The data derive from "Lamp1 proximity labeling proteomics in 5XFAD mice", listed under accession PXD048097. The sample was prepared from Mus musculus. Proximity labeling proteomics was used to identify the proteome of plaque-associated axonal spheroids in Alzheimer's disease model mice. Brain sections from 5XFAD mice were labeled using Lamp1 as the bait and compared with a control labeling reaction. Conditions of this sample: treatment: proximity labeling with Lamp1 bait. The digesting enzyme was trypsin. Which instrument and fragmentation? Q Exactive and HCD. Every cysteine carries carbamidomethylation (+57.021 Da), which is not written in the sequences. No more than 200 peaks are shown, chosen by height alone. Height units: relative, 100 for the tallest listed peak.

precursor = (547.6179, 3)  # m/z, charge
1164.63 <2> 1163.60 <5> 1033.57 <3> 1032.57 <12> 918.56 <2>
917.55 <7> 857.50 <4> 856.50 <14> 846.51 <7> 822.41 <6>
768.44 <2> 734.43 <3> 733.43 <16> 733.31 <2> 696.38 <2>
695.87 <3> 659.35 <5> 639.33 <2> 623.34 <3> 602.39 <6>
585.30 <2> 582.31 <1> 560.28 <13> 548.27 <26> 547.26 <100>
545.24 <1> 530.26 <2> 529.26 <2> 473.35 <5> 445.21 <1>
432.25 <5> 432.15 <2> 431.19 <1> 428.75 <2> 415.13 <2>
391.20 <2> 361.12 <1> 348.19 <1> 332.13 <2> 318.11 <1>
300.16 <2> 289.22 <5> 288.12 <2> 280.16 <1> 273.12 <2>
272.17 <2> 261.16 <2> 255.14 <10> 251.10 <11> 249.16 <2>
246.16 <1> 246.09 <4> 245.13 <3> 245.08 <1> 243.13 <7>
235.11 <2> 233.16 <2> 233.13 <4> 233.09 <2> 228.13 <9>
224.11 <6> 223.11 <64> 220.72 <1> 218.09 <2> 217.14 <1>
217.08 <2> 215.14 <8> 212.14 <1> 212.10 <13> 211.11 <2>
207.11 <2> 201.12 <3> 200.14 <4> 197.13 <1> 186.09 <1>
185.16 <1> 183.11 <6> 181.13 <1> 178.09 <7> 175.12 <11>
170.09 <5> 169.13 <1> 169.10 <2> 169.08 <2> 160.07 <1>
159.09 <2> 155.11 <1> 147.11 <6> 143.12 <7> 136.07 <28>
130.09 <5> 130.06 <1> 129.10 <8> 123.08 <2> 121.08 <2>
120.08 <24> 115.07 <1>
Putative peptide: SYLNMDAIMEAIK[+14.0157]K, probability 0.90
Mods: methylation on K13
Calculated monoisotopic mass: 1639.8314 Da
Mass error: +0.3 ppm
Cleavages seen: 11 of 13
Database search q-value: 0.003
Protein: Propionyl-CoA carboxylase alpha chain, mitochondrial (Pcca, Q91ZA3)
Taxon: Mus musculus
Measured neutral mass: 1639.832 Da
Order taken from the database: S1-Y2, A11-I12
Peak labels:
129.10  y_1-H2O
130.09  y_1-NH3
136.07  Y immonium
147.11  y_1
200.14  internal LN-CO
218.09  internal NM-CO
223.11  a_2
224.11  a_2 isotope
228.13  internal LN
233.09  b_2-H2O
246.09  internal NM
251.10  b_2
289.22  y_2
300.16  internal DAI
318.11  internal MDA
332.13  internal MEA
361.12  internal NMD
391.20  internal YLN
431.19  internal MDAI
432.15  internal NMDA
445.21  internal AIME
473.35  y_4
582.31  y_10++
602.39  y_5
639.33  y_11++
695.87  y_12++
696.38  y_12++ isotope
733.43  y_6
734.43  y_6 isotope
846.51  y_7
917.55  y_8
918.56  y_8 isotope
1032.57  y_9
1033.57  y_9 isotope
1163.60  y_10